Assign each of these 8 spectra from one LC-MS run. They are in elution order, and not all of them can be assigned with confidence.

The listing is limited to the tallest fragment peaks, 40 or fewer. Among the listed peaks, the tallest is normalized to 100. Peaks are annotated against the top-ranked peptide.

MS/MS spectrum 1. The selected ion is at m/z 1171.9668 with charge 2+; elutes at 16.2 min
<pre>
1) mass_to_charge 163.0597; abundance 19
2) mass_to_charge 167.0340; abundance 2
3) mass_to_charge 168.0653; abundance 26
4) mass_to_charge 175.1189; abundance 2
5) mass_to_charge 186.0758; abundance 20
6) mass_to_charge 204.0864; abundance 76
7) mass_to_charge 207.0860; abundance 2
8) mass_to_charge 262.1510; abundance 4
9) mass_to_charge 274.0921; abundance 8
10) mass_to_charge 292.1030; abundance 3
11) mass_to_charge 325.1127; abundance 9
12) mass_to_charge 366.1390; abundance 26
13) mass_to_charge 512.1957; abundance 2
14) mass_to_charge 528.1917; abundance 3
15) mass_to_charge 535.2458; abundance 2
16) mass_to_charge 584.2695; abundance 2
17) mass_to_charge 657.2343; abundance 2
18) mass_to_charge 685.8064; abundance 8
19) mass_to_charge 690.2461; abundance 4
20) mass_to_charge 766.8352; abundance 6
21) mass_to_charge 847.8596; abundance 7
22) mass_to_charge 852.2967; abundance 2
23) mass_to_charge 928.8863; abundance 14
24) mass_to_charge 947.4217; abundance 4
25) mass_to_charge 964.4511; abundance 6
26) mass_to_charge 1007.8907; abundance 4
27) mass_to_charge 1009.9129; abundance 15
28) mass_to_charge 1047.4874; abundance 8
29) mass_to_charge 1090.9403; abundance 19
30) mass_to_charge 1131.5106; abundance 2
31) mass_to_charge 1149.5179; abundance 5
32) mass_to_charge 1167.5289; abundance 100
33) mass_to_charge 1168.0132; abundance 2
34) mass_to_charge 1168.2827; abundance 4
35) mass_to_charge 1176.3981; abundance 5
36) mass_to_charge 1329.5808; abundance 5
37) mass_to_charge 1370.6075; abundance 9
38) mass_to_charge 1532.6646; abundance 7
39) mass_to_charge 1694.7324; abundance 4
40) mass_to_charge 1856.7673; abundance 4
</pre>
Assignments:
- y1+ +R, 175.12
- y2+ +S, 262.15
- y5+ +GSE, 535.25
- oxonium HexNAc-2H2O, 168.07
- oxonium HexNAc-H2O, 186.08
- oxonium HexNAc, 204.09
- oxonium HexHexNAc, 366.14
- oxonium HexHexNAcFuc, 512.20
- oxonium Hex2HexNAc, 528.19
- Y2+Fuc++, 766.84
- Y1+Fuc+, 1329.58
- Y2+Fuc+, 1532.66
Peptide: ALM[+15.9949]NGSESR with an N-glycan of about 1362 Da, composition not settled (prob. 0.90)

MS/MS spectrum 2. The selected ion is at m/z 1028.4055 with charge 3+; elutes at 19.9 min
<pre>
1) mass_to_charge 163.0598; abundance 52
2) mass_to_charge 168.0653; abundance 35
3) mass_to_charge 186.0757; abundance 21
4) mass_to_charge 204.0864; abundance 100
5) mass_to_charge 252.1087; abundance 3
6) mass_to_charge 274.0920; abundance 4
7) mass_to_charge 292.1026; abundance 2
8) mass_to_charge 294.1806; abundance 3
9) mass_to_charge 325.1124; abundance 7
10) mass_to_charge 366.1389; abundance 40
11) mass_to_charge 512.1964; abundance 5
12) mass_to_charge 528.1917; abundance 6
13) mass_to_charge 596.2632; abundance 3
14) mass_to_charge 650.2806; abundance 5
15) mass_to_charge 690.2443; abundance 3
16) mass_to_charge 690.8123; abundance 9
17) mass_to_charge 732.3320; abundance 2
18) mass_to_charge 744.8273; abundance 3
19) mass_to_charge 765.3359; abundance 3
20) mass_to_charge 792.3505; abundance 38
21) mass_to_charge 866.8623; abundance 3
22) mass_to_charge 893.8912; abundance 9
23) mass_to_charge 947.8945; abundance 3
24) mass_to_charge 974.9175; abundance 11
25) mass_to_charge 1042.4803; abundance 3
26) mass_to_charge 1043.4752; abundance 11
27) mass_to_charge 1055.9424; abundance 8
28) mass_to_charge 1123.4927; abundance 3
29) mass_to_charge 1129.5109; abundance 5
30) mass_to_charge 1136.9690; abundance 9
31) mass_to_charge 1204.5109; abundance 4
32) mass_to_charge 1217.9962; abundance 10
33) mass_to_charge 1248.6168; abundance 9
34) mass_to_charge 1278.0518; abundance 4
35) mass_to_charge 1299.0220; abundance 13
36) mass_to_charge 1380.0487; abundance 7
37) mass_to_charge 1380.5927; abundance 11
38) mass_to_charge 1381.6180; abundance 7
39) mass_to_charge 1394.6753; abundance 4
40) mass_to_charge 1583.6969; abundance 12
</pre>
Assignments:
- y2+ +FK, 294.18
- y8+, 1042.48
- y9+ +S, 1129.51
- b2+ +NH, 252.11
- oxonium HexNAc-2H2O, 168.07
- oxonium HexNAc-H2O, 186.08
- oxonium HexNAc, 204.09
- oxonium HexHexNAc, 366.14
- oxonium Hex2HexNAc, 528.19
- Y2+++, 596.26
- Y3+++, 650.28
- Y0++, 690.81
- Y1++, 792.35
- Y2++, 893.89
- Y3++, 974.92
- Y4++, 1055.94
- Y5++, 1136.97
- Y0+, 1380.59
- Y1+, 1583.70
Peptide: NHSSQEFQEFK, glycosylated (about 1703 Da of glycan, composition uncertain) (prob. 0.90)

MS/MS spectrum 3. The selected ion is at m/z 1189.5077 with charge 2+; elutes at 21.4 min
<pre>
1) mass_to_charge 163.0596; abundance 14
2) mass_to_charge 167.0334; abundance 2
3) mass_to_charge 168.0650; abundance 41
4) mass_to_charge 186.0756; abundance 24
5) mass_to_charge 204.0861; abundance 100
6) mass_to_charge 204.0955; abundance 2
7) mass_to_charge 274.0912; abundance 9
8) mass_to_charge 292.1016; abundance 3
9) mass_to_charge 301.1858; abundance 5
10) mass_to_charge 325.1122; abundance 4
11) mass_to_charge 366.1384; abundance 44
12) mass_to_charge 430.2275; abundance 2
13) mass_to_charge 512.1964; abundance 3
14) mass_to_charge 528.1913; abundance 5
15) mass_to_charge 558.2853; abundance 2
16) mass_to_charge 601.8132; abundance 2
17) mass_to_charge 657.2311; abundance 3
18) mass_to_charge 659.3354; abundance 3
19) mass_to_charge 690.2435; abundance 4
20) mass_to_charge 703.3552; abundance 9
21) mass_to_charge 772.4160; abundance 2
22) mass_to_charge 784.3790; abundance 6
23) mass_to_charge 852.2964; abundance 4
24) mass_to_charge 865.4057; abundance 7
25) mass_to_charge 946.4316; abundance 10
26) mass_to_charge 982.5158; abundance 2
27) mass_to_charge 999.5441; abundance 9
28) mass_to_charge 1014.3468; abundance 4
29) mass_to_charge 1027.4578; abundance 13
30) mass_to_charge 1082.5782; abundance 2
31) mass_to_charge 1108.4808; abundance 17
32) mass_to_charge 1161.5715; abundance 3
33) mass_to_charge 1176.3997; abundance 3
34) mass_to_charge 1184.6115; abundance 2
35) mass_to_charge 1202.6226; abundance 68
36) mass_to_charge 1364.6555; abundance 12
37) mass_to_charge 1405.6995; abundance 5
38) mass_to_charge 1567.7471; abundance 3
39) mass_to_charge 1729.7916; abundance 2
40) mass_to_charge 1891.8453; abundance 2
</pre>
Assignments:
- y3+ +GPK, 301.19
- y4+ +E, 430.23
- y5+ +Q, 558.29
- y6+ +T, 659.34
- y7+ +I, 772.42
- oxonium HexNAc-2H2O, 168.07
- oxonium HexNAc-H2O, 186.08
- oxonium HexNAc, 204.09
- oxonium HexHexNAc, 366.14
- oxonium Hex2HexNAc, 528.19
- Y1++, 601.81
- Y2++, 703.36
- Y3++, 784.38
- Y4++, 865.41
- Y5++, 946.43
- Y0+, 999.54
- Y1+, 1202.62
- Y2+, 1405.70
- Y3+, 1567.75
- Y4+, 1729.79
- Y5+, 1891.85
Peptide: LNITQEGPK with an N-glycan of about 1378 Da, composition not settled (prob. 0.90)

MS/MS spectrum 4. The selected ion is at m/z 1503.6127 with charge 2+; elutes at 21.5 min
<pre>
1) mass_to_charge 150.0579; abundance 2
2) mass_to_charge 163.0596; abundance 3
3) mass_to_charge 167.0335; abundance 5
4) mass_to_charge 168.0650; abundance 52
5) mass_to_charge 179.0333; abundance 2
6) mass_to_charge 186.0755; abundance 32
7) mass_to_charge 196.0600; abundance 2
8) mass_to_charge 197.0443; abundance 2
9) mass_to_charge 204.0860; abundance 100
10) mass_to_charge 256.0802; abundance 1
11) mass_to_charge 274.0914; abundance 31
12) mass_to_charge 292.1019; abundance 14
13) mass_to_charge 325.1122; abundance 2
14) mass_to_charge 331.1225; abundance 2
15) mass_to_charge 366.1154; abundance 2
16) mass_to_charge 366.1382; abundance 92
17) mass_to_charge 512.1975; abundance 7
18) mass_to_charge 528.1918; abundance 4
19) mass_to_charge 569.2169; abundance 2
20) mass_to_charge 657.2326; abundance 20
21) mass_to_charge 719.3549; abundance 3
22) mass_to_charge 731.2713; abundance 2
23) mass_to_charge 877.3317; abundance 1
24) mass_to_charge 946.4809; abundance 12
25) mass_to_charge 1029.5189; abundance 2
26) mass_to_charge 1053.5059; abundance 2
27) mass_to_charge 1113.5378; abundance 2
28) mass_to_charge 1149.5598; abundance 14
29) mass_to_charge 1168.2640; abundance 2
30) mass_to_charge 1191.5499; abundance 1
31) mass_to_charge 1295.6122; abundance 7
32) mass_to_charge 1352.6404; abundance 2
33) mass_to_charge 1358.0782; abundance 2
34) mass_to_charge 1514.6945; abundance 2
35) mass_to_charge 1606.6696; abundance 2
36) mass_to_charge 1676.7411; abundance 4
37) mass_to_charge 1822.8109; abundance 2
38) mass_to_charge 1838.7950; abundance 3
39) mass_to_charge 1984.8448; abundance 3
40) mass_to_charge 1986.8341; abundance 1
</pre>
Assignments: no assignments
Peptide: unassigned

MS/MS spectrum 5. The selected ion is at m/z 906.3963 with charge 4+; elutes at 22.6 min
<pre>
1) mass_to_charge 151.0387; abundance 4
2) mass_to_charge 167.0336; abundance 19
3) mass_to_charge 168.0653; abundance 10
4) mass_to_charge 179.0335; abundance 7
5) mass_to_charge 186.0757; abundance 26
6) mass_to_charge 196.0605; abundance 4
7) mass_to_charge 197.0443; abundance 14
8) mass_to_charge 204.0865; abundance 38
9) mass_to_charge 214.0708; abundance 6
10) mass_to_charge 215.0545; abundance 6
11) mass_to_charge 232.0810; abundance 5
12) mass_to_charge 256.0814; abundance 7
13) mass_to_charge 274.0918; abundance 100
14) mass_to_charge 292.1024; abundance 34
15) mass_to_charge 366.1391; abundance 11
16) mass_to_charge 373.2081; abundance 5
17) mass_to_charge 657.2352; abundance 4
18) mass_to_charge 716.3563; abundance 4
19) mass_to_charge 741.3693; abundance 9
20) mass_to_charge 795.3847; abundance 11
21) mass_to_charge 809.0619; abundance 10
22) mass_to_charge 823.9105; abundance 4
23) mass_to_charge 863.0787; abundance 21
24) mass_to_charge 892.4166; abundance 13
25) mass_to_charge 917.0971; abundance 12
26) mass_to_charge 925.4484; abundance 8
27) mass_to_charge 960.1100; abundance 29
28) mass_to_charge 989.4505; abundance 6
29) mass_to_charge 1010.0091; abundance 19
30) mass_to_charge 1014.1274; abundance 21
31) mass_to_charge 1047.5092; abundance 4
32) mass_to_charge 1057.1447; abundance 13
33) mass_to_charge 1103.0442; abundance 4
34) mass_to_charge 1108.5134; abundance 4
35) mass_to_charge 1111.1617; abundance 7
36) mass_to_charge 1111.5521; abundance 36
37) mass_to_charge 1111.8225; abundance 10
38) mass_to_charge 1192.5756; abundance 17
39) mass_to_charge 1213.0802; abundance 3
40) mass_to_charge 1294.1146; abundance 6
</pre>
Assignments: no assignments
Peptide: none found

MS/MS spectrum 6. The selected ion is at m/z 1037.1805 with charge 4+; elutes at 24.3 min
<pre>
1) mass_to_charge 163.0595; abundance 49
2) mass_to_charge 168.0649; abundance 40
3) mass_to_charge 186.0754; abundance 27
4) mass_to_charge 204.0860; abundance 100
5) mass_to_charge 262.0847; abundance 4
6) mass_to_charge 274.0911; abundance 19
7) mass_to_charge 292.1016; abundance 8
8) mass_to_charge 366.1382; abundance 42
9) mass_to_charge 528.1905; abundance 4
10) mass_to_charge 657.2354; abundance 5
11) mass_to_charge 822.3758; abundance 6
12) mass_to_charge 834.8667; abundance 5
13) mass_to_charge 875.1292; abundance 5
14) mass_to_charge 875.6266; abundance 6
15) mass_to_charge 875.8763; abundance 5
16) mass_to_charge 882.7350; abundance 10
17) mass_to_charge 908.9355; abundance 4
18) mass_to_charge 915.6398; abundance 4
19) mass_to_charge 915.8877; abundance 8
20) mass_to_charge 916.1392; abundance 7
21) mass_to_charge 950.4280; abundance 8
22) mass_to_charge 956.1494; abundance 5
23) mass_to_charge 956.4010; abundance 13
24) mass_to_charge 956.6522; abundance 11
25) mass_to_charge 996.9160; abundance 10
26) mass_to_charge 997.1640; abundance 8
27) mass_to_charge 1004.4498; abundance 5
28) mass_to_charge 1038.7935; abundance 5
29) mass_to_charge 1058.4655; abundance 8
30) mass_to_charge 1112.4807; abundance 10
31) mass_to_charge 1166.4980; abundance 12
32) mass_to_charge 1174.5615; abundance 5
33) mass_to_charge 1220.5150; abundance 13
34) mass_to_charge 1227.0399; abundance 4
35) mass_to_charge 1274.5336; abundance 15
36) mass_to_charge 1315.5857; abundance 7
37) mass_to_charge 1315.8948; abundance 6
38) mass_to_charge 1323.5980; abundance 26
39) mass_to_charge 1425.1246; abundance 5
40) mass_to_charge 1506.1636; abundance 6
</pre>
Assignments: no assignments
Peptide: no peptide assigned

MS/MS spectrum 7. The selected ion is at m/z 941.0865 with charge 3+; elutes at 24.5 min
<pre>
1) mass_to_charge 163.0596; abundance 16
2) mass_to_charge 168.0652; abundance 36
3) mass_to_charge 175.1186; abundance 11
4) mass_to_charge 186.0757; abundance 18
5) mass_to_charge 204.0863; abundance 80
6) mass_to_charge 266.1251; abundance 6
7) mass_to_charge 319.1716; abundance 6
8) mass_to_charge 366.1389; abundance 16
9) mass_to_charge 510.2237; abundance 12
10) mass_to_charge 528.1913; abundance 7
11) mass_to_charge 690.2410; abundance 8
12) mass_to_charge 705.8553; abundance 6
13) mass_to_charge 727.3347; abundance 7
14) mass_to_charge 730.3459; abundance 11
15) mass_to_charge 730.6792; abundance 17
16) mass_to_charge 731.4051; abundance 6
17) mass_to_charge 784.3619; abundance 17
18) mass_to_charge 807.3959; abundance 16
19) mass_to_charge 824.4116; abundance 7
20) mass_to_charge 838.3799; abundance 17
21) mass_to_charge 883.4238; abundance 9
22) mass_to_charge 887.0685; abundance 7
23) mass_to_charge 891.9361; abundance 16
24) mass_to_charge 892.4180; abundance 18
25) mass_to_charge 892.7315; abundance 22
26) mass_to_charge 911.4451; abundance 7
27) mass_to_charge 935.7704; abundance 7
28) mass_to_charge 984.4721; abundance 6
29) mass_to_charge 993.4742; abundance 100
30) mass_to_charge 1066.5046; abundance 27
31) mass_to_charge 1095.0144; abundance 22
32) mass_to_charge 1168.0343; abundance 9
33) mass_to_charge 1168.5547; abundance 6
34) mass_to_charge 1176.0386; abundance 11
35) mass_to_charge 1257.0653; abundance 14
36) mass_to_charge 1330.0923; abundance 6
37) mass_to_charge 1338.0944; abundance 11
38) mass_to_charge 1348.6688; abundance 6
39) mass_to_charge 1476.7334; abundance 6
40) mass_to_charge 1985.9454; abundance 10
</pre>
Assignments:
- y1+ +R, 175.12
- y6+, 731.41
- y12++, 705.86
- b3+ +WWH, 510.22
- oxonium HexNAc-2H2O, 168.07
- oxonium HexNAc-H2O, 186.08
- oxonium HexNAc, 204.09
- oxonium HexHexNAc, 366.14
- oxonium Hex2HexNAc, 528.19
- Y2+++, 730.35
- Y3+++, 784.36
- Y4+++, 838.38
- Y0++, 891.94
- Y1++, 993.47
- Y1+Fuc++, 1066.50
- Y2++, 1095.01
- Y2+Fuc++, 1168.03
- Y3++, 1176.04
- Y4++, 1257.07
- Y5++, 1338.09
- Y1+, 1985.95
- int HQ, 266.13
- Y2+++ iso1, 730.68
Peptide: WWHQQTN[+1038.3751]ATQEVVR (prob. 0.90)
Chemical formula: C119H181N27O52

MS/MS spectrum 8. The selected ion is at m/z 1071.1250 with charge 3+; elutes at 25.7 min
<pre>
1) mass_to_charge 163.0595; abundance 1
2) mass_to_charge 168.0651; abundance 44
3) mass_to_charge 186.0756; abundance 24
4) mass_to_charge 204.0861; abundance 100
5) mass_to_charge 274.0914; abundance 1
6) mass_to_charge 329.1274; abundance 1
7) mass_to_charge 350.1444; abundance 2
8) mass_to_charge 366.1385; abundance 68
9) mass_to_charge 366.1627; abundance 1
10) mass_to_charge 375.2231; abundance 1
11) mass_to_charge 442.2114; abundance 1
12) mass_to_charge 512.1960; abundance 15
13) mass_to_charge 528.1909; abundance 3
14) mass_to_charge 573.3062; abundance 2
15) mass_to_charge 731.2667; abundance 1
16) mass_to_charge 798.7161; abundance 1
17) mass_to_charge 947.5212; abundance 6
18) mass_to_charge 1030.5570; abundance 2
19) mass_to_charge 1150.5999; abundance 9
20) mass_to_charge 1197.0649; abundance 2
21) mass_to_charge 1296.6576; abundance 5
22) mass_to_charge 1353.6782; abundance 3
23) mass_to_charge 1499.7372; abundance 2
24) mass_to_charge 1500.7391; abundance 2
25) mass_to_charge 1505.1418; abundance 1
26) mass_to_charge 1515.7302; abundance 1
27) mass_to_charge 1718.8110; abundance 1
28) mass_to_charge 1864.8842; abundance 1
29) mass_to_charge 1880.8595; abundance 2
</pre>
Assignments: no assignments
Peptide: none found

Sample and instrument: Proteolysis: trypsin. Frag. method: HCD.